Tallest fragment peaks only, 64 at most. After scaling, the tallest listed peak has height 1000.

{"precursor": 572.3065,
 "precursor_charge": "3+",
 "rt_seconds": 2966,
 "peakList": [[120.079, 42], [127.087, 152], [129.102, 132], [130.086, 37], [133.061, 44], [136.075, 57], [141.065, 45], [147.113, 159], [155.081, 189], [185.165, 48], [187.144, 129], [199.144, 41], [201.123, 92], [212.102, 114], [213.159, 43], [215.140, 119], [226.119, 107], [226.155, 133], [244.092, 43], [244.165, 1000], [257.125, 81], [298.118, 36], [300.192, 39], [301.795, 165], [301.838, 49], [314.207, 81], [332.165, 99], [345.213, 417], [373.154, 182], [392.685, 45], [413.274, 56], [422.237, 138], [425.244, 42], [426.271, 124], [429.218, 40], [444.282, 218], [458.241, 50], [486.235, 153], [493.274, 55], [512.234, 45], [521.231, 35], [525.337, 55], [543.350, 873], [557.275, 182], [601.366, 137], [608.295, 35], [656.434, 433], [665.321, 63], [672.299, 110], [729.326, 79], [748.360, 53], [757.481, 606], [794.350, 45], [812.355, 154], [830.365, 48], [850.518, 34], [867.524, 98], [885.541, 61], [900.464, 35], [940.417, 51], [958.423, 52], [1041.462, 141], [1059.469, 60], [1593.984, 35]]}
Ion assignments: 244.165 = y2+, 543.350 = y5+, 757.481 = y7+, 656.434 = y6+, 345.213 = y3+, 444.282 = y4+, 155.081 = b2+, 373.154 = b4+, 557.275 = b6+, 147.113 = y1+, 812.355 = b9-H2O+, 486.235 = b5+, 127.087 = a2+, 1041.462 = b11-H2O+, 422.237 = b5-CH4SO+, 226.155 = y2-H2O+, 129.102 = y1-H2O+, 187.144 = internal-TI-CO, 426.271 = y4-H2O+, 215.140 = internal-TI, 672.299 = b7+, 226.119 = b3+, 332.165 = internal-AM[Oxidation]L, 867.524 = y8-H2O+, 201.123 = internal-VT, 314.207 = internal-TIV, 729.326 = b8+, 665.321 = b8-CH4SO+, 885.541 = y8+, 1059.469 = b11+, 413.274 = internal-TIVV, 525.337 = y5-H2O+, 493.274 = b6-CH4SO+, 958.423 = b10+, 940.417 = b10-H2O+, 458.241 = a5+, 830.365 = b9+, 185.165 = internal-IV-CO, 213.159 = internal-IV, 244.092 = internal-ADG, 199.144 = internal-VV, 429.218 = internal-PAM[Oxidation]L, 300.192 = internal-VVT, 130.086 = y1-NH3+
Possible identities:
1. GPAM[Oxidation]LADGTQTIVVTPK, 99%
PTMs: oxidation on M4
Formula: C74H127N19O25S
Theoretical neutral mass: 1713.8971 Da
Cleavages seen: 15 of 16
Taxon: Sordaria macrospora

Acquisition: Sample species: Sordaria macrospora. Sample conditions: strain: R19027 (wild type); genotype: wild type; genome: PRJNA391581; material: mycelium; time: 7 days; medium: BMM liquid medium; method: trypsin digestion, pH 8. The peptides result from digestion with trypsin.